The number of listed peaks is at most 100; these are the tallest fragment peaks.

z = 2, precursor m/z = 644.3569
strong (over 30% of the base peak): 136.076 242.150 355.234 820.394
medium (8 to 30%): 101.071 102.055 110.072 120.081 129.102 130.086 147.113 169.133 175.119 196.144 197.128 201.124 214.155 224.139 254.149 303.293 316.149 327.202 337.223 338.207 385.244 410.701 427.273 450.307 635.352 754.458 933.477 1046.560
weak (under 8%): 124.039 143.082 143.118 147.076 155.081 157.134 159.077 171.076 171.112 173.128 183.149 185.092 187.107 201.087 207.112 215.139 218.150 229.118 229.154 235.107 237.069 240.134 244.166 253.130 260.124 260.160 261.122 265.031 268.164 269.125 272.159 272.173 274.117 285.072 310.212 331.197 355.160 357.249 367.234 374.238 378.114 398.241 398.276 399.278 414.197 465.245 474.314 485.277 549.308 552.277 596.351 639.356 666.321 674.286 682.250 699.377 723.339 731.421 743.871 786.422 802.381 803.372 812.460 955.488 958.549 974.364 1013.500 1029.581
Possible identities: {"QLILPGNSGNFK": "very high"}
Modified residues: none
Elemental formula: C58H94N16O17
Error: +0.7 ppm
Backbone bonds with an ion: 8 of 11
Source protein: SLAIN motif-containing protein 2 (Slain2, Q8CI08)
Protein positions: 227-238
Precursor neutral mass: 1286.699 Da
Residues whose order the peaks leave open: Q1-L2, G9-F11
Annotated peaks:
* 101.07 = a1
* 120.08 = immonium F
* 129.10 = y1-H2O
* 130.09 = y1-NH3
* 147.11 = y1
* 155.08 = int(PG)
* 214.16 = a2
* 224.14 = b2-H2O
* 242.15 = b2
* 268.16 = int(LPG)
* 269.13 = int(PGN)
* 337.22 = b3-H2O
* 338.21 = b3-NH3
* 355.23 = b3
* 410.70 = y8^2
* 450.31 = b4-H2O
* 465.25 = y4
* 552.28 = y5
* 635.35 = parent-H2O^2
* 666.32 = y6
* 723.34 = y7
* 802.38 = y8-H2O
* 803.37 = y8-NH3
* 820.39 = y8
* 933.48 = y9
* 1046.56 = y10
Probably mixed in: TSAAGFPLVAAQR, 2+, precursor 644.85. Ions: y1 175.12, b3 260.12, y7 754.46, y9 958.55, y10 1029.58

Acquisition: Organism: Mus musculus. Experimental condition: strain: TSGFP trophoblast stem cell line; material: trophoblast stem cells; genotype: Tbl1x-3xFlag overexpression; treatment: PD0325901; dose: 3 µM; extract: anti-FLAG co-immunoprecipitation of nuclear extract, on-bead digest; method: Q Exactive HF. Protein digestion was performed with trypsin. Fragmentation was carried out by HCD.